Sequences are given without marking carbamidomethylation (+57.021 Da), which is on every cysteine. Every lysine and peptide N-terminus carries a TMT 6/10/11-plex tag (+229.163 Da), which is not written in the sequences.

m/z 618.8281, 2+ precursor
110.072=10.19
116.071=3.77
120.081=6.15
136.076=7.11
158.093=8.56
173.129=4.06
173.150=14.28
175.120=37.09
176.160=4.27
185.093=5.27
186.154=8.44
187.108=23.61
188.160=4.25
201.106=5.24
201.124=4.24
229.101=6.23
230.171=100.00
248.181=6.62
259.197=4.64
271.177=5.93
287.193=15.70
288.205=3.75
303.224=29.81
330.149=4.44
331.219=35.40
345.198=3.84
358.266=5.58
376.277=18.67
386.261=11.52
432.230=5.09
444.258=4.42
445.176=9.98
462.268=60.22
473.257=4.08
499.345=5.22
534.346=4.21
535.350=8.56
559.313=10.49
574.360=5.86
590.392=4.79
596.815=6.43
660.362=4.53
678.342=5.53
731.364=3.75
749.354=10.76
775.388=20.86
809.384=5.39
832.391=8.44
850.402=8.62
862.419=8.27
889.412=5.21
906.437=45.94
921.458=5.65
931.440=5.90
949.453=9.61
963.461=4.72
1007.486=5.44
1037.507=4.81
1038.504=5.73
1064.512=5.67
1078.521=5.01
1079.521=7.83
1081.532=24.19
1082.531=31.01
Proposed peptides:
1. TPMTN(deam)SSIR - 99%
Modified residues: deamidation on N5; Calculated monoisotopic mass: 1235.6383 Da; Mass error: +2.7 ppm; Bond coverage: 8 of 8; Organism: Mus musculus; Stretches of unproven order: none
Peak labels:
110.072=10.19 = n/a
116.071=3.77 = n/a
120.081=6.15 = n/a
136.076=7.11 = n/a
158.093=8.56 = y1-NH3
173.129=4.06 = n/a
173.150=14.28 = n/a
175.120=37.09 = y1
176.160=4.27 = n/a
185.093=5.27 = n/a
186.154=8.44 = n/a
187.108=23.61 = n/a
188.160=4.25 = n/a
201.106=5.24 = n/a
201.124=4.24 = n/a
229.101=6.23 = n/a
230.171=100.00 = tag ion
248.181=6.62 = n/a
259.197=4.64 = n/a
271.177=5.93 = y2-NH3
287.193=15.70 = n/a
288.205=3.75 = y2
303.224=29.81 = a1
330.149=4.44 = int. PMT
331.219=35.40 = b1
345.198=3.84 = n/a
358.266=5.58 = n/a
376.277=18.67 = n/a
386.261=11.52 = n/a
432.230=5.09 = n/a
444.258=4.42 = y4-H2O
445.176=9.98 = int. PMTN(deam)
462.268=60.22 = y4
473.257=4.08 = n/a
499.345=5.22 = n/a
534.346=4.21 = n/a
535.350=8.56 = n/a
559.313=10.49 = b3
574.360=5.86 = n/a
590.392=4.79 = n/a
596.815=6.43 = n/a
660.362=4.53 = b4
678.342=5.53 = y6
731.364=3.75 = n/a
749.354=10.76 = n/a
775.388=20.86 = b5
809.384=5.39 = y7
832.391=8.44 = n/a
850.402=8.62 = n/a
862.419=8.27 = b6
889.412=5.21 = y8-NH3
906.437=45.94 = y8
921.458=5.65 = a7
931.440=5.90 = b7-H2O
949.453=9.61 = b7
963.461=4.72 = n/a
1007.486=5.44 = n/a
1037.507=4.81 = n/a
1038.504=5.73 = n/a
1064.512=5.67 = n/a
1078.521=5.01 = n/a
1079.521=7.83 = n/a
1081.532=24.19 = n/a
1082.531=31.01 = n/a

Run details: Species sampled: Mus musculus. Islet proteins digested, TMT labeled, sequential TiO2 enrichment of phosphopeptides and formerly sialylated N-linked glycopeptides; LC-MS/MS on Orbitrap Fusion Lumos and Q Exactive HF. Sample details: strain: C57BL/6J; material: pancreatic islets.